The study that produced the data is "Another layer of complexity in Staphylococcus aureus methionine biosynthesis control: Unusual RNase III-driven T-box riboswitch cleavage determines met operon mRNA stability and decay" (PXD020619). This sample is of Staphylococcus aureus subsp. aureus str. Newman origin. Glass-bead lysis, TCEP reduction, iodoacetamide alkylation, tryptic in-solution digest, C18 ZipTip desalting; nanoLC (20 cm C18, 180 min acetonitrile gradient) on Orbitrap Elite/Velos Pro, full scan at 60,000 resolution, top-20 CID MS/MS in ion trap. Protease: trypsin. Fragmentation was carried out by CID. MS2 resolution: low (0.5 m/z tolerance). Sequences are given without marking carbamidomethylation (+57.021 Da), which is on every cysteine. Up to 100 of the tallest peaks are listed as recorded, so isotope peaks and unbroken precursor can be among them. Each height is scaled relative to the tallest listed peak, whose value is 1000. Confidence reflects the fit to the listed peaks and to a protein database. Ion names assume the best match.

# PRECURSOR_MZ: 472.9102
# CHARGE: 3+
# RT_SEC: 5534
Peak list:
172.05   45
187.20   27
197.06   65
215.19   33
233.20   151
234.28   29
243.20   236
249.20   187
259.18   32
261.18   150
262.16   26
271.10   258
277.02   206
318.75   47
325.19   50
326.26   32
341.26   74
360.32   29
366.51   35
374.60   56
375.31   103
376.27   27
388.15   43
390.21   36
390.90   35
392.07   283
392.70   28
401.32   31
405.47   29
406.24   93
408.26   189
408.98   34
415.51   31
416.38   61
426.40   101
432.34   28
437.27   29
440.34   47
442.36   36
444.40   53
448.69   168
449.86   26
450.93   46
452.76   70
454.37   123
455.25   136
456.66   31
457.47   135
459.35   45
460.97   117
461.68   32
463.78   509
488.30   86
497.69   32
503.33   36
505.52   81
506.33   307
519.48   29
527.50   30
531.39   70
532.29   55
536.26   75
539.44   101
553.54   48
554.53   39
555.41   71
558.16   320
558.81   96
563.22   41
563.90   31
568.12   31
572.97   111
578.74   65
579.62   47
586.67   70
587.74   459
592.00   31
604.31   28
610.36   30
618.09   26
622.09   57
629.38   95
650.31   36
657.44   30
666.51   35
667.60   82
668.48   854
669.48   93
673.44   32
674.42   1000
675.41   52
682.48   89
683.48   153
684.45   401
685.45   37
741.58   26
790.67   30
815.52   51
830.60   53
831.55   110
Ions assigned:
- y8++, 506.33
- y9++, 587.74
- b2, 243.20
- b3, 406.24
- b5, 668.48
- y4++ or b4++, 261.18
- y6++ or y3-NH3, 375.31
- b7++ or y7++, 448.69
- b5 13C, 669.48
Best candidate: EIYDFIDEAK[Label:13C(6)15N(2)]R[Label:13C(6)15N(4)], probability 99%
Mods: a heavy SILAC label on K10 and a heavy SILAC label on R11
Calculated monoisotopic mass: 1415.7052 Da
Intensity explained: 24%
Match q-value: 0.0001
Species: Staphylococcus aureus
Precursor neutral mass: 1415.709 Da
Residues the ladder does not order: E1-I2, D4-F5, I6-R11